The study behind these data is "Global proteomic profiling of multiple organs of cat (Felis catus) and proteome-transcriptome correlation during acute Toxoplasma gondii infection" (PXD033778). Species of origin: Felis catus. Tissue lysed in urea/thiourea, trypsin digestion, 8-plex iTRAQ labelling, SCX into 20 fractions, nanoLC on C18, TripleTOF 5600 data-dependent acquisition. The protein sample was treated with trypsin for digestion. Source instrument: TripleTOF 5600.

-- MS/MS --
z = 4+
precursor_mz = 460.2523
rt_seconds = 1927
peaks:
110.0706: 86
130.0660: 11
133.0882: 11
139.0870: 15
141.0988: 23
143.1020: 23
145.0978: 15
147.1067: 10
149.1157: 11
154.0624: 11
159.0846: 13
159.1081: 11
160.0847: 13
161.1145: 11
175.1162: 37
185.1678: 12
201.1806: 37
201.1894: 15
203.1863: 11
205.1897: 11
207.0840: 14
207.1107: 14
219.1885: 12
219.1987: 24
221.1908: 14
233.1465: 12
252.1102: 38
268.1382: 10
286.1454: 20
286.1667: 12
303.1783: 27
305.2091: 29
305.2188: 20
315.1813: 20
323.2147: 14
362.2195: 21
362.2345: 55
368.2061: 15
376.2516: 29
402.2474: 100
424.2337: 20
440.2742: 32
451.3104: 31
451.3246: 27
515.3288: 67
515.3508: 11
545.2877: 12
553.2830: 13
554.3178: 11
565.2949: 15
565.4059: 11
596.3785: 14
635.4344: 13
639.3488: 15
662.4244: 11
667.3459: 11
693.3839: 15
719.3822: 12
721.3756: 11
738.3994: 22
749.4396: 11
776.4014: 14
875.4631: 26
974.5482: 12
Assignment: [iTRAQ8plex]-HNYGVVDSFLVQR
How sure: almost certain, 99%
Mods: an iTRAQ 8-plex tag on the N-terminus
Precursor error: +0.6 ppm
Matched intensity: 32%
Observed mass: 1836.980 Da
Residues whose order the peaks leave open: H1-Y3, S8-F9
Annotated peaks:
* 402.2474 = y3
* 110.0706 = imm H
* 515.3288 = y4
* 175.1162 = y1
* 303.1783 = y2
* 875.4631 = b5
* 286.1454 = y2-NH3
* 776.4014 = b4
* 545.2877 = b7++
* 719.3822 = b3
* 974.5482 = b6
* 749.4396 = y6